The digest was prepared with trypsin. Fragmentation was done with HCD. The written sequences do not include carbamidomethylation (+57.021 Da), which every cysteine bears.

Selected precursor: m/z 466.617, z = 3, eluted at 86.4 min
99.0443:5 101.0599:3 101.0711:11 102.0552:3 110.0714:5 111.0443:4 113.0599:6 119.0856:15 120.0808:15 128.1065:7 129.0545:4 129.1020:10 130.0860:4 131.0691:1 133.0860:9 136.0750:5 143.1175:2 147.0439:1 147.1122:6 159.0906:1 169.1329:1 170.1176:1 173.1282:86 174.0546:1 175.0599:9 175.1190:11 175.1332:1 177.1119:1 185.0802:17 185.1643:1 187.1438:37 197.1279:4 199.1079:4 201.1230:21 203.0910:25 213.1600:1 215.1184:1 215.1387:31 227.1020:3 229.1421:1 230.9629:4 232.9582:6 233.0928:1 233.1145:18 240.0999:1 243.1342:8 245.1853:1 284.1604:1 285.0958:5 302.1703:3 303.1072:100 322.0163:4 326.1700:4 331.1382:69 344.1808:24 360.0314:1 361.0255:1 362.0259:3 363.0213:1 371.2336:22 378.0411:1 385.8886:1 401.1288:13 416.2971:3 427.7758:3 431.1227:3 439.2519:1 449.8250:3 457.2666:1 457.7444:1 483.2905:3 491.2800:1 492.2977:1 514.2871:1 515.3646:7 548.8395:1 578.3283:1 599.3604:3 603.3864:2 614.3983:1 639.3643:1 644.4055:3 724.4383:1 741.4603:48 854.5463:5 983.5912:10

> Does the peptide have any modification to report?
No, there is none to report.

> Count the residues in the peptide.
Residue count: 12.

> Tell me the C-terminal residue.
Arginine, written R.

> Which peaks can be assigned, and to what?
y1 +R 175.1190, y3 +LK 416.2971, y4 +V 515.3646, y5 +E 644.4055, y6 +P 741.4603, y6^2+ 371.2336, y7 +I 854.5463, y7^2+ 427.7758, y8 +E 983.5912, y8^2+ 492.2977, y9^2+ +L 548.8395, y10^2+ +T 599.3604, b2 +TV 201.1230, b3 +T 302.1703, y6-NH3 724.4383, y8-H2O^2+ 483.2905, b3-H2O 284.1604, b6-H2O 639.3643, a2 173.1282, internal PEV 326.1700, internal TLE 344.1808, internal IPEV 439.2519, internal TLEI 457.2666, Imm-E 102.0552

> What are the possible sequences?
#1 TVTLEIPEVLKR (very high)